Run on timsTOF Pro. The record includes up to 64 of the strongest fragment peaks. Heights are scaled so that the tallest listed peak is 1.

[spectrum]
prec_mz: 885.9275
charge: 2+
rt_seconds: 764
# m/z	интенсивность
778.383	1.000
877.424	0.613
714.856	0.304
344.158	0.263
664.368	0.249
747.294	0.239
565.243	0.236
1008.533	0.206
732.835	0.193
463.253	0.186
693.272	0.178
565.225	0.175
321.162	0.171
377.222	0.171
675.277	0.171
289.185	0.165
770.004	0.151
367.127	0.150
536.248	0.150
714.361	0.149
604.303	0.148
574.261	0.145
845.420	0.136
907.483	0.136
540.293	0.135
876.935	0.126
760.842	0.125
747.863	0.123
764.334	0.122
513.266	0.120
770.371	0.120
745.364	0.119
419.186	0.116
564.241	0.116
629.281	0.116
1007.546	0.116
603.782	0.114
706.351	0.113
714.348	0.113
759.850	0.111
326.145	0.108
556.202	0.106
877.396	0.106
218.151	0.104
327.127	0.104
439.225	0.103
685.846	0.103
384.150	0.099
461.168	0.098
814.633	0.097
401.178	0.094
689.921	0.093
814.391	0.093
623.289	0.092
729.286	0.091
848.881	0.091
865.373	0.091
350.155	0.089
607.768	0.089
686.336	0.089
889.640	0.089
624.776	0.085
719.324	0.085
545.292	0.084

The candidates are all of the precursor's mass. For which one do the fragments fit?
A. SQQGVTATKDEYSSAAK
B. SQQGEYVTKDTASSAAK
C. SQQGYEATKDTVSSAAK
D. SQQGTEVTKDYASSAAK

SQQGYEATKDTVSSAAK, candidate C.

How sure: almost certain
Fragment ions: 218.151: y2, 289.185: y3, 326.145: b3-H2O, 327.127: b3-NH3, 344.158: b3, 384.150: b4-NH3, 401.178: b4, 463.253: y5, 536.248: a5, 545.292: y6-NH3, 564.241: b5, 604.303: y12^2+, 675.277: b6-H2O, 685.846: y13^2+, 693.272: b6, 714.348: y14^2+, 732.835: b14-H2O^2+, 747.294: b7-NH3, 764.334: b7, 778.383: y8, 865.373: b8, 876.935: prec-H2O^2+, 877.424: prec-NH3^2+, 1007.546: y10